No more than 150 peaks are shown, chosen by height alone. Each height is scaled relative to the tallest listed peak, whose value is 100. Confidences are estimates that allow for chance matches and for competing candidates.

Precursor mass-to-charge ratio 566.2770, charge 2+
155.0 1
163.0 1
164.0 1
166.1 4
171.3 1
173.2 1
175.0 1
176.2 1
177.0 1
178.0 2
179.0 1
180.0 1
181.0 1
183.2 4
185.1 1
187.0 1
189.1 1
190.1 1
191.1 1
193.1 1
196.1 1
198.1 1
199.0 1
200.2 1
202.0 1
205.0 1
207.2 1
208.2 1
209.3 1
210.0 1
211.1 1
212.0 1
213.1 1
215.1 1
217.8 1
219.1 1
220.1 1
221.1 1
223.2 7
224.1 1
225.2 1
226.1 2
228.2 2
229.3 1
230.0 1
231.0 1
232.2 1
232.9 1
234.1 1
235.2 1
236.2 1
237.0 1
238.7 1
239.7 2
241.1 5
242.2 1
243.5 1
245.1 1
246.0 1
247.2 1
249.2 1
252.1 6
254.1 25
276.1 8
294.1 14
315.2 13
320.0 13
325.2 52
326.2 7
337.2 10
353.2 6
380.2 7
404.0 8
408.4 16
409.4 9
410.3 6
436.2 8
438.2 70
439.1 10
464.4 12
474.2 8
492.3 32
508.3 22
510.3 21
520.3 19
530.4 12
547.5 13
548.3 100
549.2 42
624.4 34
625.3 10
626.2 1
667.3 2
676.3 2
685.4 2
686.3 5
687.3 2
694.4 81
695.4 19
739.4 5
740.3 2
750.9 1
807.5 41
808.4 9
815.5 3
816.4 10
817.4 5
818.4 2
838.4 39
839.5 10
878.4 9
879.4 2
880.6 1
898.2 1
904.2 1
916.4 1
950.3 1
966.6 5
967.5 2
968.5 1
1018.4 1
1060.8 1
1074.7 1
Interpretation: (fo)-GPAALWDVQF
How sure: fairly high
Chemical formula: C54H74N12O15; Precursor mass error: -0.2 ppm; Share of listed intensity explained: 50%; Measured neutral mass: 1130.539 Da
Ion assignments: 294.1 y_2, 508.3 y_4, 694.4 y_5, 807.5 y_6, 878.4 y_7, 183.2 b_2, 254.1 b_3, 325.2 b_4, 438.2 b_5, 624.4 b_6, 739.4 b_7, 838.4 b_8, 966.6 b_9, 276.1 y_2-H2O, 226.1 a_3, 439.1 b_5 13C, 625.3 b_6 13C, 695.4 y_5 13C, 740.3 b_7 13C, 808.4 y_6 13C, 839.5 b_8 13C, 879.4 y_7 13C, 967.5 b_9 13C

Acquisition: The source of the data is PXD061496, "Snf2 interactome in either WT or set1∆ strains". Species sampled: Saccharomyces cerevisiae. Sample conditions: material: Snf2-GFP affinity purification; extract: GFP nanobody pull-down, in-gel trypsin digest. The peptides result from digestion with trypsin. Note that the instrument was Orbitrap Fusion. Fragments were measured at unit resolution, so match them within 0.5 m/z.